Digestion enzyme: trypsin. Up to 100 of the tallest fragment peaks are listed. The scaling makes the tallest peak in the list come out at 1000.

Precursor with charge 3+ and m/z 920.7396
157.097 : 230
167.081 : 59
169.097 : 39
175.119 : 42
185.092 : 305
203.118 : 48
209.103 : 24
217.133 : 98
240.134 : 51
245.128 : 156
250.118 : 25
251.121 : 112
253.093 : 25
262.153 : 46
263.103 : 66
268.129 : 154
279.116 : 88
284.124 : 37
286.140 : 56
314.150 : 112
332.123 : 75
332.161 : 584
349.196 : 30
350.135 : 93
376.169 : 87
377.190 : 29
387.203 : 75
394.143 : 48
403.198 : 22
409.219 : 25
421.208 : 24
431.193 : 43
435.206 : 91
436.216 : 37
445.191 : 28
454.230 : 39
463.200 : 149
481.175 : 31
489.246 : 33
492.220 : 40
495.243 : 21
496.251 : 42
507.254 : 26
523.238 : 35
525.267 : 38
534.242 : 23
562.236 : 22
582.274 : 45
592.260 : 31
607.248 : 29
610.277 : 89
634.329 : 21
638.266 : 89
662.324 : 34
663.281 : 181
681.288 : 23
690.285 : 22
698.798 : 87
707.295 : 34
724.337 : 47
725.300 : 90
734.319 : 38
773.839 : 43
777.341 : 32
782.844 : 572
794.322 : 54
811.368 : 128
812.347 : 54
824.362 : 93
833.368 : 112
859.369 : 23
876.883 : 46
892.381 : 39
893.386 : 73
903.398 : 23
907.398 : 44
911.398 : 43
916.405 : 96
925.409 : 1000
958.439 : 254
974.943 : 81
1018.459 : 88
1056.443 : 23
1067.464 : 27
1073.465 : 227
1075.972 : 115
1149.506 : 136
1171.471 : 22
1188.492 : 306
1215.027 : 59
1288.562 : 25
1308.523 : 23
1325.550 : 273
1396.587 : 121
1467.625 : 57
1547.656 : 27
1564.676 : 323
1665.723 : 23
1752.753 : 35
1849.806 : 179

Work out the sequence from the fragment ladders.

Precursor m/z 920.7396 at 3+ works out to 2759.197 Da neutral mass.

y fragments, read from the C-terminus, starting with one water and one proton (19.018):
y1 175.119: +156.101 = R
y2 262.153: +87.034 = S
y3 409.219: +147.066 = F
y4 496.251: +87.032 = S
y6 724.337: +228.086 = a gap that could be M + P, or N + N
y7 811.368: +87.031 = S
y8 958.439: +147.071 = F
y9 1073.465: +115.026 = D
y10 1188.492: +115.027 = D
y11 1325.550: +137.058 = H
y12 1396.587: +71.037 = A
y13 1467.625: +71.038 = A
y14 1564.676: +97.051 = P
y15 1665.723: +101.047 = T
y16 1752.753: +87.030 = S
y17 1849.806: +97.053 = P
MH+ minus the last y ion: 910.40 = a gap, not read here

The b-ion series, read from the N-terminus, with a start of 1.007 (one proton):
b2 185.092: +184.085 = a gap that could be P + S
b3 332.161: +147.069 = F
b4 463.200: +131.039 = M
b6 725.300: +262.100 = a gap that could be D + F, or M + M
b(n) 911.398: +186.098 = a gap that could be W, or S + V

Partial sequence: {184.085}FM{262.100}{186.098}PSTPAAHDDFS{228.086}SFSR.

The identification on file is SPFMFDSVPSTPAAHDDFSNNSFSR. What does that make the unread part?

184.085 Da is SP, whose residues add up to 184.085.
262.100 Da is FD, whose residues add up to 262.095.
186.098 Da is SV, whose residues add up to 186.100.
228.086 Da is NN, whose residues add up to 228.086.
Total: 2759.192 Da calculated, 2759.197 Da from the precursor.

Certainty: 0.99
Annotation: 175.119 -> y1, 262.153 -> y2, 409.219 -> y3, 496.251 -> y4, 724.337 -> y6, 811.368 -> y7, 958.439 -> y8, 1073.465 -> y9, 1188.492 -> y10, 1325.550 -> y11, 663.281 -> y11^2, 1396.587 -> y12, 698.798 -> y12^2, 1467.625 -> y13, 734.319 -> y13^2, 1564.676 -> y14, 782.844 -> y14^2, 1665.723 -> y15, 833.368 -> y15^2, 1752.753 -> y16, 876.883 -> y16^2, 1849.806 -> y17, 925.409 -> y17^2, 974.943 -> y18^2, 1018.459 -> y19^2, 1149.506 -> y21^2, 1215.027 -> y22^2, 1288.562 -> y23^2, 185.092 -> b2, 332.161 -> b3, 463.200 -> b4, 725.300 -> b6, 911.398 -> b8, 1056.443 -> y9-17, 1171.471 -> y10-17, 1308.523 -> y11-17, 690.285 -> y12-17^2, 1547.656 -> y14-17, 773.839 -> y14-18^2, 824.362 -> y15-18^2, 916.405 -> y17-18^2, 167.081 -> b2-18, 314.150 -> b3-18, 445.191 -> b4-18, 592.260 -> b5-18, 794.322 -> b7-18, 893.386 -> b8-18, 157.097 -> a2, 435.206 -> a4, 169.097 -> int(PA), 209.103 -> int(AH), 217.133 -> int(PF-28), 240.134 -> int(PAA), 245.128 -> int(PF), 251.121 -> int(FM-28), 253.093 -> int(HD), 263.103 -> int(FD), 268.129 -> int(PST-18), 279.116 -> int(FM), 286.140 -> int(PST), 332.123 -> int(FDS-18), 350.135 -> int(FDS), 376.169 -> int(PFM), 394.143 -> int(MFD), 454.230 -> int(PSTPA), 481.175 -> int(MFDS), 492.220 -> int(PAAHD), 523.238 -> int(PFMF), 525.267 -> int(PSTPAA), 607.248 -> int(PAAHDD), 638.266 -> int(PFMFD)